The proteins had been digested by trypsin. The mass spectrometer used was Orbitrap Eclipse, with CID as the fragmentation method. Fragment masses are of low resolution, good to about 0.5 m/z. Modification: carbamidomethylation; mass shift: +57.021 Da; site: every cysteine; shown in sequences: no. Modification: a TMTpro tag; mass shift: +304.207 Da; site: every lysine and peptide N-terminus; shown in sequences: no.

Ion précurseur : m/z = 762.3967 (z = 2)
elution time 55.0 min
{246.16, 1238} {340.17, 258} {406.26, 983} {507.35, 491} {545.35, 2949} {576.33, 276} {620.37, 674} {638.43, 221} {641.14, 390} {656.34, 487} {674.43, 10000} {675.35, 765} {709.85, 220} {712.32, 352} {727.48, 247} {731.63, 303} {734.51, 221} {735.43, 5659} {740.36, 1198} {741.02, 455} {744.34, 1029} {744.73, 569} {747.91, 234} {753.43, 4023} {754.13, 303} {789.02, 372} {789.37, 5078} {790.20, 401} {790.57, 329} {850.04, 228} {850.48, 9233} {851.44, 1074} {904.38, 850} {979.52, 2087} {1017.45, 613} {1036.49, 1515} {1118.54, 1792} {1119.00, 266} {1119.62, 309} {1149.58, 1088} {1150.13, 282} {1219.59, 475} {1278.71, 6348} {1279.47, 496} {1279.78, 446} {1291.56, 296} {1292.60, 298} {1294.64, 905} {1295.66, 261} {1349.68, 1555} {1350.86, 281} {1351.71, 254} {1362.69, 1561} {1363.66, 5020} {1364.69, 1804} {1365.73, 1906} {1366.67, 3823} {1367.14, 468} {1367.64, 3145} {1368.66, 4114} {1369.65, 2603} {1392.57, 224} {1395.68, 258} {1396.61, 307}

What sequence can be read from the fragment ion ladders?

Since the precursor at m/z 762.3967 has charge 2+, its neutral mass is 1522.779 Da.

Reading the y ions from the C-terminus, with water plus a proton (19.018) as the start:
y2 246.16: +227.14 = maybe A + R, or L/I + N, or Q + V; order not shown
y(n) 545.35: +299.19 = maybe L/I + W; order not shown
y(n) 674.43: +129.08 = E
y(n) 789.37: +114.94 = D
y(n) 904.38: +115.01 = D
y(n) 1017.45: +113.07 = L/I
y(n) 1118.54: +101.09 = T
Gap from the last y ion to MH+: 405.25 = T with the terminal +304.21

From the N-terminus, the b series, with one proton (1.007) as its origin:
b1 406.26: +405.25 = T with the terminal +304.21
b2 507.35: +101.09 = T
b3 620.37: +113.02 = L/I
b4 735.43: +115.06 = D
b5 850.48: +115.05 = D
b6 979.52: +129.04 = E
b7 1036.49: +56.97 = G
b8 1149.58: +113.09 = L/I
b9 1278.71: +129.13 = E
b10 1349.68: +70.97 = A
MH+ - H2O - last b ion: 156.10 = R

Sequence matched: TTLDDEGLEAR (theoretical mass 1522.780 Da). The ladders do not distinguish L from I.

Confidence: 99%
Assignments: 246.16 = y(2); 545.35 = y(5); 674.43 = y(6); 789.37 = y(7); 904.38 = y(8); 1017.45 = y(9); 1118.54 = y(10); 406.26 = b(1); 507.35 = b(2); 620.37 = b(3); 735.43 = b(4); 850.48 = b(5); 979.52 = b(6); 1036.49 = b(7); 1149.58 = b(8); 1278.71 = b(9); 1349.68 = b(10); 656.34 = y(6)-H2O; 753.43 = precursor-H2O^2+; 675.35 = y(6) iso1; 790.20 = y(7) iso1; 851.44 = b(5) iso1; 1350.86 = b(10) iso1